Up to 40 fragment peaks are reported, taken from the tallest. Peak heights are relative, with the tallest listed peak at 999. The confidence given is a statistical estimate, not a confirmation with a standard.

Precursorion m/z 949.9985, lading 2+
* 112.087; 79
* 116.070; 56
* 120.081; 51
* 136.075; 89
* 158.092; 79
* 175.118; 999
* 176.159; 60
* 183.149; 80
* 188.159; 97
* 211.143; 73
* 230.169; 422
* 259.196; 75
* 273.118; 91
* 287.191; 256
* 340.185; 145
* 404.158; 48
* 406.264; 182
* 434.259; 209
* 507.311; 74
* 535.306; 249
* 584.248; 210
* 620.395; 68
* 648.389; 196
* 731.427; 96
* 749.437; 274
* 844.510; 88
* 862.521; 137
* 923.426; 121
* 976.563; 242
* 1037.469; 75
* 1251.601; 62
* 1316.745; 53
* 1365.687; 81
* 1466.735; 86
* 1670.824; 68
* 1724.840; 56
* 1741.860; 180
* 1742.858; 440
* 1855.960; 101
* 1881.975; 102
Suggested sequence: (tmt)-GFTLTINPLEYMDR [0.99]
Modifications: a TMT 6/10/11-plex tag on the N-terminus
Chemical formula: C83[13C]4H136N19[15N]O25S
Bond coverage: 9 of 13
Measured neutral mass: 1897.982 Da
Order taken from the database: P8-E10, Y11-D13
Interpreted peaks: y1 at 175.118 | cleaved tag at 230.169 | b5 at 749.437 | b1 at 287.191 | b3 at 535.306 | b7 at 976.563 | y4 at 584.248 | b2 at 434.259 | b4 at 648.389 | a2 at 406.264 | int(PLE) at 340.185 | b6 at 862.521 | y7 at 923.426 | b5-H2O at 731.427 | y2-NH3 at 273.118 | Y immonium at 136.075 | b6-H2O at 844.510 | int(PL-CO) at 183.149 | R-NH3 immonium at 112.087 | y1-NH3 at 158.092 | y8 at 1037.469 | a1 at 259.196 | a3 at 507.311 | int(PL) at 211.143 | a4 at 620.395 | y10 at 1251.601 | F immonium at 120.081 | y3-NH3 at 404.158

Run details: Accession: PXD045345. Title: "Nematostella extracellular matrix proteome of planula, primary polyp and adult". The sample was sourced from Nematostella vectensis. Digest: trypsin. The peptides were measured on Q Exactive.